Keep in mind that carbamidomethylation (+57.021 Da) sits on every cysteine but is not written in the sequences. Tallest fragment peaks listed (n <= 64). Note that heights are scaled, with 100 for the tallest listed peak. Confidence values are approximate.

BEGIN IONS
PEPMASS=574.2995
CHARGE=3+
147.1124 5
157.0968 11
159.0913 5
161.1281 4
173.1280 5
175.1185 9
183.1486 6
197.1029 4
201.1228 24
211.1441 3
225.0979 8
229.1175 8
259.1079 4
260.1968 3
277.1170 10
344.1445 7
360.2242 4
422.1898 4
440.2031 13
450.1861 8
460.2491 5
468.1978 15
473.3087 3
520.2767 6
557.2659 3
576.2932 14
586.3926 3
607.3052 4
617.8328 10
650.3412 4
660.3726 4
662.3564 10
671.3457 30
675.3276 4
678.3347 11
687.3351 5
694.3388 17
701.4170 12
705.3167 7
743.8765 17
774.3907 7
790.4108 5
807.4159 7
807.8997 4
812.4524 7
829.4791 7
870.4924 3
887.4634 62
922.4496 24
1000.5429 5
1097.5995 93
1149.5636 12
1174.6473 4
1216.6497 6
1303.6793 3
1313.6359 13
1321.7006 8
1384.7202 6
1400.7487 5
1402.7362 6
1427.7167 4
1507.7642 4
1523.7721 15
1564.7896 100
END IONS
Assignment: GVGWSHPLPQCEIVK(me)
P(correct): 0.60
Other possibilities: GVGWSHPLPQCE(me)IVK 0.20
Too few site-determining ions to place the modification firmly.
Protein's organism: Homo sapiens; Precursor neutral mass: 1719.877 Da
What each peak is, taking the likeliest candidate: 157.0968 = b2 | 159.0913 = immonium W | 161.1281 = y1 | 183.1486 = int PL-CO | 197.1029 = int SH-CO | 211.1441 = int PL | 225.0979 = int SH | 260.1968 = y2 | 468.1978 = int GWSH | 617.8328 = y10 2+ | 662.3564 = y5 | 774.3907 = y13-NH3 2+ | 790.4108 = y6 | 887.4634 = y7 | 1000.5429 = y8 | 1097.5995 = y9 | 1216.6497 = y10-H2O | 1303.6793 = y11-H2O | 1321.7006 = y11 | 1507.7642 = y12 | 1564.7896 = y13

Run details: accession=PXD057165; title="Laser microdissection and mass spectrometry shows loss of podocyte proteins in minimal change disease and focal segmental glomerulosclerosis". Sample origin: Homo sapiens. Experimental condition: material: kidney glomeruli (laser-microdissected, FFPE biopsy); clinical group: membranous nephropathy. Digested with trypsin. These spectra were measured on Q Exactive.